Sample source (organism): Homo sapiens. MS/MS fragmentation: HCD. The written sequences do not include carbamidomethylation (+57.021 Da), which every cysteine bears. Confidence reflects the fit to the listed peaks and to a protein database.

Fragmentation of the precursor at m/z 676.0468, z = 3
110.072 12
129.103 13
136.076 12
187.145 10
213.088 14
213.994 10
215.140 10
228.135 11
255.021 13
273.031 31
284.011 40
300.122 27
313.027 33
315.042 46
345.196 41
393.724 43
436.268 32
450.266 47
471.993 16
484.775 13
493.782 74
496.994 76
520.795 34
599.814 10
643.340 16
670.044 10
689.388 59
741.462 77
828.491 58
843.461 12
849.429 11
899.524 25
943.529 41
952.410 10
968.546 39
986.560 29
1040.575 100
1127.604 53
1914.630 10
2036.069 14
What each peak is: y7 at 741.462, y8 +S at 828.491, y9 +D at 943.529, y10 +P at 1040.575, y10^2 at 520.795, y11 +S at 1127.604, b6 at 689.388, b6^2 at 345.196, b7^2 +P at 393.724, b8 +L at 899.524, b8^2 at 450.266, b9 +S at 986.560, b9^2 at 493.782, b11^2 +PD at 599.814, b12^2 +S at 643.340, b9-18 at 968.546, b9-18^2 at 484.775, p-18^3 at 670.044, internal TL-28 at 187.145, internal PD at 213.088, internal TL at 215.140, internal SPD at 300.122, imm. H at 110.072
Shortlist:
* HQRGPLPLSPDSPATLLAR | 90%
PTMs: none
Molecular formula: C89H148N28O26
Calculated mass: 2025.1120 Da
Bond coverage: 7 of 18
Precursor neutral mass: 2025.119 Da
Residues whose order the peaks leave open: H1-L6, P13-R19